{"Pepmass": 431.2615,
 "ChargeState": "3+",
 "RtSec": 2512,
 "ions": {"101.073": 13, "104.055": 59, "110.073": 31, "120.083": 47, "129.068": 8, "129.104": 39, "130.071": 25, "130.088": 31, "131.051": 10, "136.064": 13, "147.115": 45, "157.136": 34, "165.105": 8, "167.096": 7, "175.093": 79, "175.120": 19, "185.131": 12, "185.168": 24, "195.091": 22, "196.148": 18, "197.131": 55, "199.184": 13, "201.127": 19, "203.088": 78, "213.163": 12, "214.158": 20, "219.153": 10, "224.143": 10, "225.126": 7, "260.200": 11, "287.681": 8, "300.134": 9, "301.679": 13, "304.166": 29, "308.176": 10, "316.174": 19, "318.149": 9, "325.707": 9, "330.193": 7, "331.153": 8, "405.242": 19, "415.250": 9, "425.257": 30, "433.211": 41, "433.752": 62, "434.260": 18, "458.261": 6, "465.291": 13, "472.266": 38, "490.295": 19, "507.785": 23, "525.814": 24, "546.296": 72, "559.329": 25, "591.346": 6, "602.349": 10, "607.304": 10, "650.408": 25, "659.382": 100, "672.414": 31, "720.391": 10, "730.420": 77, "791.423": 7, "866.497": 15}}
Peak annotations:
| m/z | ion |
|---|---|
| 433.752 | y8++ |
| 147.115 | y1+ |
| 129.104 | y1-H2O+ |
| 472.266 | b9-H2O++ |
| 130.088 | y1-NH3+ |
| 672.414 | y6+ |
| 110.073 | immonium H |
| 425.257 | p-H2O+++ |
| 559.329 | y5+ |
| 525.814 | y10++ |
| 507.785 | b10-H2O++ |
| 214.158 | a2+ |
| 405.242 | y7++ |
| 490.295 | y9++ |
| 866.497 | y8+ |
| 465.291 | b5-H2O+ |
| 101.073 | a1+ |
| 301.679 | b6-H2O++ |
| 260.200 | y2+ |
| 308.176 | internal-IGH |
| 224.143 | b2-H2O+ |
| 602.349 | b6-H2O+ |
| 300.134 | internal-NNA |
| 225.126 | b2-NH3+ |
Putative peptide: QLAIGHINNALK (0.99)
Modified residues: none
Formula: C57H98N18O16
Calculated monoisotopic mass: 1290.7408 Da
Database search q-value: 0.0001
Precursor neutral mass: 1290.763 Da

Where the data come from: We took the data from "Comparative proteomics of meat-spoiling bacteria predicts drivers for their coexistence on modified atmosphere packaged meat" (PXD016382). Experimental condition: material: bacterial cells; medium: meat simulation medium; time: exponential growth phase. The protein sample was treated with trypsin for digestion. Mass spectrometer: Q Exactive HF-X. Fragmentation method: HCD.